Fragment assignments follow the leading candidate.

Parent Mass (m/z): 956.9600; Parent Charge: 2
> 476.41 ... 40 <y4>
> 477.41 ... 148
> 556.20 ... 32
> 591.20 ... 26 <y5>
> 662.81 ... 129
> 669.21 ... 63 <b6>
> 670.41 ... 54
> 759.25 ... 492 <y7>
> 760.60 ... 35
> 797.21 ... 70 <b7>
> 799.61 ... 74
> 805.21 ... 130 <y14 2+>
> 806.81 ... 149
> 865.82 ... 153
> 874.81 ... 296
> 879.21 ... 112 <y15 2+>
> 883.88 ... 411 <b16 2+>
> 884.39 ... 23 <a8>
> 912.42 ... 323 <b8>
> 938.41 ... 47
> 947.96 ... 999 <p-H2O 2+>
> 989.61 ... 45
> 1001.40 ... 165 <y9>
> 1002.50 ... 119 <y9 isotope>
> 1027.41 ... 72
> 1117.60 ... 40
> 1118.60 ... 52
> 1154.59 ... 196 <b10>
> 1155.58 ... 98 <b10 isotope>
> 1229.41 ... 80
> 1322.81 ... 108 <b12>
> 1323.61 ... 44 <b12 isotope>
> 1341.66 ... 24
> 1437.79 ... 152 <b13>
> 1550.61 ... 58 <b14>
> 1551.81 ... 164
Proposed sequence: VGFHEVQDNQPADISEK [secure, 99%]
Formula: C82H125N23O30
Theoretical neutral mass: 1911.8963 Da
Precursor error: +4.8 ppm
Cleavages seen: 10 of 16
Species: Desulfococcus multivorans
Observed mass: 1911.905 Da

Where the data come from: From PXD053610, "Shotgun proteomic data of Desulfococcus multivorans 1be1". The sample was obtained from Desulfococcus multivorans DSM 2059. Recorded for this sample: strain: 1be1 (DSM 2059); material: cells; extract: whole-cell lysate, tryptic digest (soluble proteins, shotgun). The digest was prepared with trypsin. Acquisition instrument: Bruker Daltonics amaZon series. Fragment tolerance: 0.5 m/z.